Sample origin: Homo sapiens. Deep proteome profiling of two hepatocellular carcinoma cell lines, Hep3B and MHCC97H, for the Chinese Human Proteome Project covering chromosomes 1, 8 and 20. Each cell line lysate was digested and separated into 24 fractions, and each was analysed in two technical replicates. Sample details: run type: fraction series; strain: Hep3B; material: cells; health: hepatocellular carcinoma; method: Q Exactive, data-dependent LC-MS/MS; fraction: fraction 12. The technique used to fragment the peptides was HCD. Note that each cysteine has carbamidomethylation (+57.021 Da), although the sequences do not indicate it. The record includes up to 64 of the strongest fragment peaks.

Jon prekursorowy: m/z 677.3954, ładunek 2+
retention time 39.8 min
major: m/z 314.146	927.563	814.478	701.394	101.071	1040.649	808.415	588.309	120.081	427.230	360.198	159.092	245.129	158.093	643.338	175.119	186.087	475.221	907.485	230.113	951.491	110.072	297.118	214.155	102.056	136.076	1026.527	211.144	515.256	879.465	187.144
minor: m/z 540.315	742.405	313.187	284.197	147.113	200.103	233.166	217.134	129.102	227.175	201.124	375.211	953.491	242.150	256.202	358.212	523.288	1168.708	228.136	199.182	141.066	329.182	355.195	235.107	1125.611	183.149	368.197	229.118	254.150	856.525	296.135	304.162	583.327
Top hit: NAQIILLIDNAR
Assignment confidence: 99%
Also possible: none close
PTMs: none
Calculated monoisotopic mass: 1352.7776 Da
Error: -1.0 ppm
Protein match: Keratin, type I cytoskeletal 23 (KRT23, Q9C075)
Location: 140-151
Protein's organism: Homo sapiens
Measured neutral mass: 1352.776 Da
Order not fixed by the main ion series: N1-A2, N10-A11
Identified fragments:
314.146: b3
927.563: y8
814.478: y7
701.394: y6
101.071: imm Q
1040.649: y9
588.309: y5
427.230: b4
360.198: y3
158.093: a2
175.119: y1
186.087: b2
475.221: y4
297.118: b3-NH3
214.155: int. QI-CO
540.315: b5
313.187: int. AQI
200.103: int. AQ
227.175: int. II
201.124: int. ID-CO
242.150: int. QI
523.288: b5-NH3
1168.708: y10
199.182: int. II-CO
229.118: int. ID
296.135: b3-H2O